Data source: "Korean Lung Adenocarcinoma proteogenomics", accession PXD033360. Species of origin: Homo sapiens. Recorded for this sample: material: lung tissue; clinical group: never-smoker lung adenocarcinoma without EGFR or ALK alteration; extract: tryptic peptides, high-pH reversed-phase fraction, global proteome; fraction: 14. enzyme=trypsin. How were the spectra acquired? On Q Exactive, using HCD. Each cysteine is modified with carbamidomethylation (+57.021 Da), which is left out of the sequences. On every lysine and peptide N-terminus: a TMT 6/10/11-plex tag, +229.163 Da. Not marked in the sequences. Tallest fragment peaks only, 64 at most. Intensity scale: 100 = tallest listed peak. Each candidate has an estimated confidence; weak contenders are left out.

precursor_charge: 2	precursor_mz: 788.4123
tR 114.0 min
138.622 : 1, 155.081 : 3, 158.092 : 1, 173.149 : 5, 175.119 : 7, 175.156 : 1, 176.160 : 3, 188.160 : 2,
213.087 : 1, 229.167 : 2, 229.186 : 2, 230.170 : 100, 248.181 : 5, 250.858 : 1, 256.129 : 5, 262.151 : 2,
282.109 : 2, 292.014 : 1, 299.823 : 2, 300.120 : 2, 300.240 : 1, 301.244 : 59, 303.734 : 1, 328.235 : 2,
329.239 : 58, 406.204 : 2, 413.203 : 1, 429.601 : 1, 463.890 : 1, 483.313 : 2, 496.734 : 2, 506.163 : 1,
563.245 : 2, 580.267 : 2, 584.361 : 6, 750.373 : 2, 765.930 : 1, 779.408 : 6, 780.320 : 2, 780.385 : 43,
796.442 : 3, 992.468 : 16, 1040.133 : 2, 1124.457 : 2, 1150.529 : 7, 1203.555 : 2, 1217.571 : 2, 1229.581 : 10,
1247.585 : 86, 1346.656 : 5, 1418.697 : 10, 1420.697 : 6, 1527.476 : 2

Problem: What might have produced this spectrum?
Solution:
- VPGTPDSLSSGSSR: confident, 99%

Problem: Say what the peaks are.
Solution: 175.119 is y1+, 262.151 is y2+, 406.204 is y4+, 580.267 is y6+, 780.385 is y8+, 992.468 is y10+, 496.734 is y10++, 1150.529 is y12+, 1247.585 is y13+, 329.239 is b1+, 483.313 is b3+, 584.361 is b4+, 796.442 is b6+, 158.092 is y1-NH3+, 563.245 is y6-NH3+, 1229.581 is y13-H2O+, 301.244 is a1+, 779.408 is parent-H2O++, 155.081 is internal PG, 213.087 is internal PD, 256.129 is internal PGT, 282.109 is internal PDS-H2O, 300.120 is internal PDS, 413.203 is internal PDSL, 230.170 is intact tag

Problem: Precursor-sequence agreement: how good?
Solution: Computed m/z 788.4124, giving -0.2 ppm error.